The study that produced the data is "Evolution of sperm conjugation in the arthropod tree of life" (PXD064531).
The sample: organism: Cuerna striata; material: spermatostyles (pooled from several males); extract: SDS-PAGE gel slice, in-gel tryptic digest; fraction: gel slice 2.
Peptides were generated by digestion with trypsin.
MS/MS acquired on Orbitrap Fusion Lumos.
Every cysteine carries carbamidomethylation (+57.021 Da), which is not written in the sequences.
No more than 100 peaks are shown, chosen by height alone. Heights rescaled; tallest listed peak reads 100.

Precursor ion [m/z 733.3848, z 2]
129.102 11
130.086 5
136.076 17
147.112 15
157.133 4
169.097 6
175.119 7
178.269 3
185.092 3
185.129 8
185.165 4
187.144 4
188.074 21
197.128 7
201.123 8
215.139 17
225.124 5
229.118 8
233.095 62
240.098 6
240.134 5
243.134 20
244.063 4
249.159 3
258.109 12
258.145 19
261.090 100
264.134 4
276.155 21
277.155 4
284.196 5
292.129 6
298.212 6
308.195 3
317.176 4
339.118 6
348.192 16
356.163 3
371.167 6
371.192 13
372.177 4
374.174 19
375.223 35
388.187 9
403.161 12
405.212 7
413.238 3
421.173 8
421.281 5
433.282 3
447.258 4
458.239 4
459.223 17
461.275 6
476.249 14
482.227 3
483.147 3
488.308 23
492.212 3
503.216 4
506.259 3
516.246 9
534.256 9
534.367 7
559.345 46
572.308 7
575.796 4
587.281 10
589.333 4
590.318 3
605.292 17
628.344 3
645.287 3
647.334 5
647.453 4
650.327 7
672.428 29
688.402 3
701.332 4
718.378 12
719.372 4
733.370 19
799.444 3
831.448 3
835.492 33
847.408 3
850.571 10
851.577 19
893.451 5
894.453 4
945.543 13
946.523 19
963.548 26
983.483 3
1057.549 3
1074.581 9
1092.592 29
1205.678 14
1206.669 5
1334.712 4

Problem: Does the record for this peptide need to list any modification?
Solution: None.

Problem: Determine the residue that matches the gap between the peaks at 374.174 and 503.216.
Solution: The gap amounts to 129.042; the matching residue is glutamate (E) at residue mass 129.043.

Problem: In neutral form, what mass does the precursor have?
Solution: (m/z − 1.00728) × 2 = 1464.755 Da.

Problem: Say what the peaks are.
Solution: b2 261.09, a2 233.10, y5 559.35, y3 375.22, y7 835.49, y9 1092.59, y6 672.43, y8 963.55, y4 488.31, y2 276.16, internal EL 243.13, b3 374.17, y2-H2O 258.15, y8-NH3 946.52, internal EL-CO 215.14, Y immonium 136.08, internal YIA 348.19, y1 147.11, y10 1205.68, internal QYIA 476.25, internal LEQ 371.19, y8-H2O 945.54, internal EQY-H2O 403.16, internal EQ 258.11, y1-H2O 129.10, internal LEQY 534.26, y9-H2O 1074.58, internal EQY 421.17, internal VE 229.12, internal IA 185.13, internal VE-CO 201.12, internal QYI 405.21, internal QY 292.13, internal EQ-H2O 240.10, internal YIAI 461.28, internal IAI 298.21, internal EL-H2O 225.12, internal AIV 284.20, y1-NH3 130.09, b4 503.22, internal IA-CO 157.13, y11 1334.71, internal YI 277.16, internal ELE 372.18, internal QY-CO 264.13, internal AIVE 413.24, internal YI-CO 249.16, b3-H2O 356.16

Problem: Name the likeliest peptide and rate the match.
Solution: MELEQYIAIVEK
Posterior probability: 99%
Not ruled out: none

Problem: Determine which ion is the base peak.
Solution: The signal at m/z 261.090 is annotated b2: the first 2 residues (ME), charge 1+.

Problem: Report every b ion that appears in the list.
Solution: b2, b3 and b4.

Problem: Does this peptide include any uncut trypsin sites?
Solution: None were missed.